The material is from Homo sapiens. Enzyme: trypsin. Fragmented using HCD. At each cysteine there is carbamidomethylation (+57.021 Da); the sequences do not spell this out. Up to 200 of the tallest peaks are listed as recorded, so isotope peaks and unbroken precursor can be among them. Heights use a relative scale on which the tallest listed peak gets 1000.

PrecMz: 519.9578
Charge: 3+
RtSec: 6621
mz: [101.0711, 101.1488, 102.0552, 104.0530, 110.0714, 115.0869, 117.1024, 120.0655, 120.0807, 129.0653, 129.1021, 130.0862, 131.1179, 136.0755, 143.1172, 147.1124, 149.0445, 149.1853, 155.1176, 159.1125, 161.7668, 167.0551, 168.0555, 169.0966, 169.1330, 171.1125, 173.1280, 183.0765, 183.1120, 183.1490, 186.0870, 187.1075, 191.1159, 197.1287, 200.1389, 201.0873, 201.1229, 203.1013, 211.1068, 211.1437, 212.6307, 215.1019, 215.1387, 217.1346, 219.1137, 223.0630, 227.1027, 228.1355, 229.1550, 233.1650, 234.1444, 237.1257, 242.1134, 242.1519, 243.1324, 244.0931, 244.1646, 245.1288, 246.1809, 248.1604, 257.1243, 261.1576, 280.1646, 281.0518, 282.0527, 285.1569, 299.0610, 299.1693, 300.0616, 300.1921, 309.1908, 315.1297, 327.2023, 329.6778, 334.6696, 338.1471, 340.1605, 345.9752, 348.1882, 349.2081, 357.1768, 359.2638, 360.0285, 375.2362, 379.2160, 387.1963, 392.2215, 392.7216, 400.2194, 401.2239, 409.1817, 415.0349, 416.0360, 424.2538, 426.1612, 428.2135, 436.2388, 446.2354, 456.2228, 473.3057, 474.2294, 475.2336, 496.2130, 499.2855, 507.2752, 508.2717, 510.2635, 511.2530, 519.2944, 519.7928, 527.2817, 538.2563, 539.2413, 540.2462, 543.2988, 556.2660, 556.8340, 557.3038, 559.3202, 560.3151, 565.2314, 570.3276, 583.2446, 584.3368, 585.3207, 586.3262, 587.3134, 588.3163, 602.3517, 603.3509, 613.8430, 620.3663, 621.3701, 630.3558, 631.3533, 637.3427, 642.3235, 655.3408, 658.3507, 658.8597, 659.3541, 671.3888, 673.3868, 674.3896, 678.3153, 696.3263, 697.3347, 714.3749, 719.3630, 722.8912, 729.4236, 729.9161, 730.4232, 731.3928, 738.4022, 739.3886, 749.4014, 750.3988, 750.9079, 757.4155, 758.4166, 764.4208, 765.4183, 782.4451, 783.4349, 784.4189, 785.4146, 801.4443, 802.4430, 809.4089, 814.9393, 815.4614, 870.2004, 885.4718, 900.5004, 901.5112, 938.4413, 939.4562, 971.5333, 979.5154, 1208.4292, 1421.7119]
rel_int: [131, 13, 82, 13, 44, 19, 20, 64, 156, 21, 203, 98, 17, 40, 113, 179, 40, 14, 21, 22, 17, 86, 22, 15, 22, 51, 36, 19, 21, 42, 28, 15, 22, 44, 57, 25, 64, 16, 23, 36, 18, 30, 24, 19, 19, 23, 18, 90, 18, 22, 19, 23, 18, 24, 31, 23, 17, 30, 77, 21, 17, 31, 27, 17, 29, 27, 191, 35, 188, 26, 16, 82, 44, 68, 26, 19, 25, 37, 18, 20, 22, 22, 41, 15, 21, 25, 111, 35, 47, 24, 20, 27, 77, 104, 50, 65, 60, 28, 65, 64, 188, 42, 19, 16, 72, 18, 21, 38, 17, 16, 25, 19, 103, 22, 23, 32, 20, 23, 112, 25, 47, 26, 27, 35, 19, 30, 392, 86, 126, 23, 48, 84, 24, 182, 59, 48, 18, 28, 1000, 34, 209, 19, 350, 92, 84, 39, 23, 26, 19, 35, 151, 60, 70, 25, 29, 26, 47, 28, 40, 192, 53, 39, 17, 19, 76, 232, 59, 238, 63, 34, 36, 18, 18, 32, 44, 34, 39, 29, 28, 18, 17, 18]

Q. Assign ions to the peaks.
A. 658.3507 is b6+; 587.3134 is b5+; 673.3868 is y6+; 801.4443 is y7+; 784.4189 is y7-NH3+; 659.3541 is b6+ isotope; 129.1021 is y1-H2O+; 757.4155 is b7+; 474.2294 is b4+; 630.3558 is a6+; 147.1124 is y1+; 729.4236 is a7+; 101.0711 is immonium Q; 602.3517 is y5+; 143.1172 is internal AV-CO; 559.3202 is a5+; 392.2215 is y7-H2O++; 130.0862 is y1-NH3+; 674.3896 is y6+ isotope; 228.1355 is internal VQ; 588.3163 is b5+ isotope; 315.1297 is internal AEN; 102.0552 is immonium E; 246.1809 is y2+; 783.4349 is y7-H2O+; 730.4232 is a7+ isotope; 329.6778 is b6++; 428.2135 is internal VQAE; 456.2228 is b4-H2O+; 201.1229 is internal SI; 473.3057 is y4+; 802.4430 is y7+ isotope; 631.3533 is a6+ isotope; 200.1389 is internal VQ-CO; 758.4166 is b7+ isotope; 171.1125 is internal AV; 900.5004 is y8+; 327.2023 is internal NLV; 475.2336 is b4+ isotope; 173.1280 is internal SI-CO; 299.1693 is internal AVQ; 584.3368 is y5-H2O+; 392.7216 is y7-H2O++ isotope; 901.5112 is y8+ isotope; 885.4718 is b8+; 586.3262 is y11++; 446.2354 is a4+; 971.5333 is y9+; 285.1569 is b5-H2O++; 387.1963 is b3+; 603.3509 is y5+ isotope; 244.0931 is internal EN; 357.1768 is internal ENL; 359.2638 is y3+; 379.2160 is b7++; 183.1120 is internal SI-H2O; 585.3207 is y5-NH3+; 229.1550 is y2-NH3+

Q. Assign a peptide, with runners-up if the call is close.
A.
* RTESIAVQAENLVK - near certain, 99%
Another precursor seems to contribute: AEHASSLLELASTTK (3+), giving 201.0873 is b2+; 248.1604 is y2+; 338.1471 is b3+; 349.2081 is y3+; 409.1817 is b4+; 436.2388 is y4+; 496.2130 is b5+; 507.2752 is y5+; 583.2446 is b6+; 696.3263 is b7+; 749.4014 is y7+; 809.4089 is b8+